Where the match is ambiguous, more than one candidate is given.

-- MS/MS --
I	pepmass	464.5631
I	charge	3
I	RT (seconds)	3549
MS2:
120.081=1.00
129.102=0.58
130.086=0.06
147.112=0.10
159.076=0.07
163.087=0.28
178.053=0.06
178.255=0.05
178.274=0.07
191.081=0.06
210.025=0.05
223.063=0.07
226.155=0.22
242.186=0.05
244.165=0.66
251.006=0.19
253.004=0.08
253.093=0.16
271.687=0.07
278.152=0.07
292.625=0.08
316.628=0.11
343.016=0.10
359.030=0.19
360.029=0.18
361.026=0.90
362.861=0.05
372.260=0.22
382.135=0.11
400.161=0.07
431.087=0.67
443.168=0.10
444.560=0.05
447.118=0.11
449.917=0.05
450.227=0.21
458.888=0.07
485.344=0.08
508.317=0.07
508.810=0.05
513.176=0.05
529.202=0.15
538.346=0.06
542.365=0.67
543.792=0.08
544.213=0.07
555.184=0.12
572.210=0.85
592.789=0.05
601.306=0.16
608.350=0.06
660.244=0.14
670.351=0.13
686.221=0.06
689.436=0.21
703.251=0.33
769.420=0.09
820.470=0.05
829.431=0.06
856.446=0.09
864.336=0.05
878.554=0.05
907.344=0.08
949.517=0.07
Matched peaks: 147.112 (y1); 244.165 (y2); 372.260 (y3); 485.344 (y4); 542.365 (y5); 271.687 (y5++); 689.436 (y6); 820.470 (y7); 949.517 (y8); 543.792 (y9++); 362.861 (y9+++); 601.306 (y10++); 191.081 (b1); 443.168 (b3); 572.210 (b4); 703.251 (b5); 907.344 (b7); 129.102 (y1-H2O); 130.086 (y1-NH3); 226.155 (y2-H2O); 592.789 (y10-NH3++); 163.087 (a1); 544.213 (a4); 458.888 (prec-NH3+++); 242.186 (int. LK); 253.093 (int. DH); 382.135 (int. DHE); 513.176 (int. DHEM); 120.081 (imm(F))
Proposed sequence: [+43.0058]-FDHEMFGLKPK, 90%
Calculated mass: 1390.6704 Da
Matched intensity: 59%
Bonds covered: 10 of 10
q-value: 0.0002
Source protein: Flavin-containing monooxygenase 5 (Fmo5, P97872)
Location: 265-275
Taxon: Mus musculus
Order not fixed by the main ion series: none

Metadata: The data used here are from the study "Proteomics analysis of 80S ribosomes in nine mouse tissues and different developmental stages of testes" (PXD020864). Species sampled: Mus musculus. Sample details: material: liver; time: adult; extract: 80S ribosome (monosome) proteins. The sample was digested using trypsin. For these measurements the instrument was Orbitrap Fusion Lumos and fragmentation was done by HCD.